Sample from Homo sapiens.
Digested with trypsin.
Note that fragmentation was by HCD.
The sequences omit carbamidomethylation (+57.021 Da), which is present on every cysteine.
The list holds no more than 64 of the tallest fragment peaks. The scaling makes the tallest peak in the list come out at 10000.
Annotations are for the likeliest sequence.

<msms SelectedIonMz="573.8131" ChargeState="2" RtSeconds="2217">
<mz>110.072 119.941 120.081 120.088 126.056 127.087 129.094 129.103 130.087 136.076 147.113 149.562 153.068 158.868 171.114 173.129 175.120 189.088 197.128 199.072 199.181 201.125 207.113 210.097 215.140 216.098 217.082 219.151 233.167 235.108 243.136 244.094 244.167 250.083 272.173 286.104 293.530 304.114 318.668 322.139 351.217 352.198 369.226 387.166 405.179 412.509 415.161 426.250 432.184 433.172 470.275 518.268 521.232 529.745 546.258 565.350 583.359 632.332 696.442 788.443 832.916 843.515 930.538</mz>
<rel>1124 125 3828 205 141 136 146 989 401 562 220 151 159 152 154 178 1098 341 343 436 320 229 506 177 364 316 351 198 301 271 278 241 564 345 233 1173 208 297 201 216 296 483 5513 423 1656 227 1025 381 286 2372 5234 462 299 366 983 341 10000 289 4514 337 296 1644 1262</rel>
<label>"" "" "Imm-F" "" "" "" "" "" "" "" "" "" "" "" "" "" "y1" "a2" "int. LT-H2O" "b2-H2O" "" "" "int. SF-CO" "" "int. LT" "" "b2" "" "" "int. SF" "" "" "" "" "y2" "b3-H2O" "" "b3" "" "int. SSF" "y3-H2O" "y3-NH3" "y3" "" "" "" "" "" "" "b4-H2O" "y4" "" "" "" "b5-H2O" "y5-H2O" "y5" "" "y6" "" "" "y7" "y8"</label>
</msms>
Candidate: Q[Deamidated]SSFILTPPR (prob. 99%)
Mods: deamidation on Q1 | Elemental formula: C52H83N13O16 | Calculated monoisotopic mass: 1145.6081 Da | Explained intensity: 75% | Protein: Centromere protein L (CENPL, Q8N0S6) | Protein's organism: Homo sapiens | Order not fixed by the main ion series: Q1-S2